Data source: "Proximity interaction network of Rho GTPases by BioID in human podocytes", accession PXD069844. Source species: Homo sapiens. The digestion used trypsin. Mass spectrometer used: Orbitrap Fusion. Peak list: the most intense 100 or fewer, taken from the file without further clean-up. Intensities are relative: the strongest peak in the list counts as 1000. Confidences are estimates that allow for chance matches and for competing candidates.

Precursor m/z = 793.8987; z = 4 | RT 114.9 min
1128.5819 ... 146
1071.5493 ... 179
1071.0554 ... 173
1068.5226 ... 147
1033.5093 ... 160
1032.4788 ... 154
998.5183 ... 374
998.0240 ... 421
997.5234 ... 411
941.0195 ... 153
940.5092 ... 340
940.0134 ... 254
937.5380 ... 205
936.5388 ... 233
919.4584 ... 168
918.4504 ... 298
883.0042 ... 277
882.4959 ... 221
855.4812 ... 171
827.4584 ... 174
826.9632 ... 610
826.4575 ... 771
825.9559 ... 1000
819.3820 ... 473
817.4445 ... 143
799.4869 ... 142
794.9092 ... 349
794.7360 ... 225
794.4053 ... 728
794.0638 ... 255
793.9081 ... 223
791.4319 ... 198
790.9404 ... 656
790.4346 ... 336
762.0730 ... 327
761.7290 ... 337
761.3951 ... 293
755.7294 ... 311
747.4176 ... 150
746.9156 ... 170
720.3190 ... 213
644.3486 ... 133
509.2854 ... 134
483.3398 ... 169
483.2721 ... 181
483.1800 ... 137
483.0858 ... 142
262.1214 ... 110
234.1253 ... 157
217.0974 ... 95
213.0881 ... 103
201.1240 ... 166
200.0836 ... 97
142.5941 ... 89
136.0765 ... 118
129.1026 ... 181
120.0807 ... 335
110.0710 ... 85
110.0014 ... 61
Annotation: 110.0710 imm. H; 120.0807 imm. F; 129.1026 y1-H2O+; 234.1253 internal NF-CO; 262.1214 internal NF; 720.3190 b6+; 746.9156 y13++; 747.4176 y13++ isotope; 790.4346 y14++; 793.9081 p++++; 799.4869 y7+; 817.4445 y15-NH3++; 819.3820 b7+; 825.9559 y15++; 826.4575 y15++ isotope; 826.9632 y15++ 2nd isotope; 827.4584 y15++ 3rd isotope; 882.4959 y16++; 883.0042 y16++ isotope; 918.4504 b8+; 919.4584 b8+ isotope; 936.5388 y8+; 937.5380 y8+ isotope; 940.0134 y17++; 940.5092 y17++ isotope; 997.5234 y18++; 998.0240 y18++ isotope; 998.5183 y18++ 2nd isotope; 1032.4788 b9+; 1071.0554 y19++; 1071.5493 y19++ isotope
First choice: TSK(cm)ETDVVNFDDIASSENLLHLTANRPK
Confidence: long shot